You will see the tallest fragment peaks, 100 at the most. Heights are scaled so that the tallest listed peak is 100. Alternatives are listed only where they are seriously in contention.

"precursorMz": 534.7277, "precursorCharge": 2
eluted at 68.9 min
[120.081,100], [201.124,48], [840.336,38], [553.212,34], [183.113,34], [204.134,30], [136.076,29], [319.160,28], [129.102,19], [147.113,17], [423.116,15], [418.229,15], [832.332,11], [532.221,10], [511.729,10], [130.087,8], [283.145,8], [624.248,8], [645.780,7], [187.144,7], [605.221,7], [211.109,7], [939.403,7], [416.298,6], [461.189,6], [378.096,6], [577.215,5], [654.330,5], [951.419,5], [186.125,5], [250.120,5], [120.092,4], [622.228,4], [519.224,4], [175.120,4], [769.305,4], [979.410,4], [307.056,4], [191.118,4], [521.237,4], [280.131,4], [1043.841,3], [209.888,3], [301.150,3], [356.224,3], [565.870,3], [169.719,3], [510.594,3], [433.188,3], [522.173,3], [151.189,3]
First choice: EVGGYDEDGK
Est. probability: 55%
Lower-ranked matches: EGVGYDEDGK (confidence 20%); something else (confidence 25%)
These differ by one swap of neighbours.
Neutral mass: 1067.441 Da
What each peak is (first sequence): y1-H2O+ at 129.102, y1-NH3+ at 130.087, imm(Y) at 136.076, y1+ at 147.113, y2-H2O+ at 186.125, a2+ at 201.124, y2+ at 204.134, b2-H2O+ at 211.109, y3-H2O+ at 301.150, y3+ at 319.160, y8+ at 840.336, y9+ at 939.403

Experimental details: Sample from Mus musculus. Digested with trypsin. The fragmentation method was HCD, and the measurements were made on Orbitrap Exploris 480.